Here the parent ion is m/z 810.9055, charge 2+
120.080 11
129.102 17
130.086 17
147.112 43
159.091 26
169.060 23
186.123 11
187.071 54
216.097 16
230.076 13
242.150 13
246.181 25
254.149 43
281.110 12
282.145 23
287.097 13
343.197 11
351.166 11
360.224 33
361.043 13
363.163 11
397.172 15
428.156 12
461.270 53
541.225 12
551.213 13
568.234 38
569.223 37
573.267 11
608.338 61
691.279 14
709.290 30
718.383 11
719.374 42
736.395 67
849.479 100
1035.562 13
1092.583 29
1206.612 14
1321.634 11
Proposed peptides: {"Q(deam)GIDNGWIQFTNVK": "secure"}
Chemical formula: C73H109N19O23
Error: +1.3 ppm
Cleavages seen: 12 of 13
Precursor neutral mass: 1619.796 Da
Order taken from the database: Q1-G2
Fragment matches: 849.479 (y7), 736.395 (y6), 608.338 (y5), 187.071 (b2), 461.270 (y4), 147.112 (y1), 719.374 (y6-NH3), 568.234 (b6-H2O), 569.223 (b6-NH3), 360.224 (y3), 1092.583 (y9), 159.091 (W immonium), 246.181 (y2), 169.060 (b2-H2O), 282.145 (b3-H2O), 129.102 (y1-H2O), 130.086 (y1-NH3), 216.097 (int. TN), 397.172 (b4-H2O), 1206.612 (y10), 242.150 (int. IQ), 287.097 (int. DNG), 230.076 (int. DN), 1035.562 (y8), 343.197 (y3-NH3), 1321.634 (y11), 718.383 (y6-H2O), 363.163 (int. FTN), 120.080 (F immonium)

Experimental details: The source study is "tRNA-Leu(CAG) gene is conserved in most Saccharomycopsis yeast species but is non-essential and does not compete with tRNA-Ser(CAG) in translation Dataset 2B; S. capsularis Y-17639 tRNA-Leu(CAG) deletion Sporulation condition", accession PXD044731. The sample under study is from Saccharomycopsis capsularis. Enzyme used for proteolysis: trypsin. Instrument | Q Exactive. Note that fragments of known charge are reported as if singly charged.